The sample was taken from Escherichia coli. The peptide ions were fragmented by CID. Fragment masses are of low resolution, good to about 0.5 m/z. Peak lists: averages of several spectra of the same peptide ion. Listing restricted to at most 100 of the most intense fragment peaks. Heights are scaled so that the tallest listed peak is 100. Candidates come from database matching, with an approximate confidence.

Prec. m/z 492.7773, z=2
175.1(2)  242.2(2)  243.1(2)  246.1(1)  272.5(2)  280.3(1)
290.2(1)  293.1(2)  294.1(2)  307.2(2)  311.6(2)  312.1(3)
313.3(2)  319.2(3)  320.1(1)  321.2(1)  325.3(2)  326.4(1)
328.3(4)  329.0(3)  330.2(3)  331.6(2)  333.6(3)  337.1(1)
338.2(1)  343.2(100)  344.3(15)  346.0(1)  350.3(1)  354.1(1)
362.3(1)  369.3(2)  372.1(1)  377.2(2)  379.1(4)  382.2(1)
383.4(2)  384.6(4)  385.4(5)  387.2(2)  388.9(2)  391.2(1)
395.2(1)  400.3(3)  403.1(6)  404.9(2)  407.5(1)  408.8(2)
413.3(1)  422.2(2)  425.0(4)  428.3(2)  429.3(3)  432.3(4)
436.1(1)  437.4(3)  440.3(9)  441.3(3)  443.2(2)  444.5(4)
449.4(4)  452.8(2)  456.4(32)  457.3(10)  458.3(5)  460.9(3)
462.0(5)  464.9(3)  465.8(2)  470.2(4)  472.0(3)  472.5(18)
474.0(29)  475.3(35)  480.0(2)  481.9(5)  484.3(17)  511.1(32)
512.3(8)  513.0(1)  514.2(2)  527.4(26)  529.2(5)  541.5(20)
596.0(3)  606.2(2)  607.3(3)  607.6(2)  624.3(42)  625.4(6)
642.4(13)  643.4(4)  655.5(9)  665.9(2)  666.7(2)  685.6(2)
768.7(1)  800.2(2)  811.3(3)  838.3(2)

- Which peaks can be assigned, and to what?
  y1	175.1
y3	343.2
y4	456.4
y5	527.4
y6	655.5
b4	458.3
b6	642.4
b4-H2O	440.3
b6-H2O	624.3
y4 isotope	457.3
b6 isotope	643.4

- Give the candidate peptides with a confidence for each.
  1. ESLQALPAR | 99%

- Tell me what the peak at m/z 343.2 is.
  m/z: 343.2 | Ion: y3 | Description: the last 3 residues (PAR), charge 1+

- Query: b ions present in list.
  b4 and b6.